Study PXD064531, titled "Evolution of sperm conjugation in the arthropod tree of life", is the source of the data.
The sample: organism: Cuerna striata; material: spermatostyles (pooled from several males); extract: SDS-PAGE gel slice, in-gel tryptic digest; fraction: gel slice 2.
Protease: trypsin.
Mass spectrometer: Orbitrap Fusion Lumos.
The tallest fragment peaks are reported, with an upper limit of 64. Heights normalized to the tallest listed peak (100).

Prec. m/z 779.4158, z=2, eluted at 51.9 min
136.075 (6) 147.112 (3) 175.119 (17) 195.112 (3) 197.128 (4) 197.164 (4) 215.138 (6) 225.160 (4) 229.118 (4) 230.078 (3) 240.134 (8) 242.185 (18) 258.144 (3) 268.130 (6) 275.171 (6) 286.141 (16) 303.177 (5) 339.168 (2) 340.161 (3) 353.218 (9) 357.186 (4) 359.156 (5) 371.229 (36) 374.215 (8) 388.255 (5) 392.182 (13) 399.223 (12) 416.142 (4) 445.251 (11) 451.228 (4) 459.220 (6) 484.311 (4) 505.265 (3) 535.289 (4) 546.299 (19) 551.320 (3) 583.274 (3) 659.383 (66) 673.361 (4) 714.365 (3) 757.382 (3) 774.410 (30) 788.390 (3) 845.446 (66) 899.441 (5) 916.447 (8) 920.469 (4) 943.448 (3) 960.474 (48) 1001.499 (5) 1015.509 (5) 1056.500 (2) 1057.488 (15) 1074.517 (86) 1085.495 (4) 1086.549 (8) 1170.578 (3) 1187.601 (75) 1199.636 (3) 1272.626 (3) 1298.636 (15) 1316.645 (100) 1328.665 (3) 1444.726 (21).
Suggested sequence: LKELNDADLTAAQR
Est. probability: 0.99
Lower-ranked matches: n/a
PTMs: none
Theoretical neutral mass: 1556.8158 Da
Precursor error: +0.8 ppm
Matched intensity: 82%
Protein match: Coiled-coil domain-containing protein 39 (g.26357, A0A1B6ELZ2)
Precursor neutral mass: 1556.817 Da
Residues whose order the peaks leave open: none
Peak assignments: 175.119 y1, 197.128 internal LT-H2O, 215.138 internal LT, 225.160 b2-NH3, 229.118 internal DL, 230.078 internal ND, 240.134 internal KE-H2O, 242.185 b2, 258.144 internal KE, 303.177 y2, 353.218 b3-H2O, 357.186 y3-NH3, 371.229 b3, 374.215 y3, 416.142 internal NDAD, 445.251 y4, 484.311 b4, 546.299 y5, 659.383 y6, 714.365 y13-NH3++, 757.382 y7-NH3, 774.410 y7, 845.446 y8, 899.441 b8, 943.448 y9-NH3, 960.474 y9, 1056.500 y10-H2O, 1057.488 y10-NH3, 1074.517 y10, 1170.578 y11-NH3, 1187.601 y11, 1298.636 y12-H2O, 1316.645 y12, 1444.726 y13
Looks chimeric with: TQEIAVQDQEIQR [z=2] - 359.156 b3, 673.361 y5, 788.390 y6, 916.447 y7, 1086.549 y9, 1199.636 y10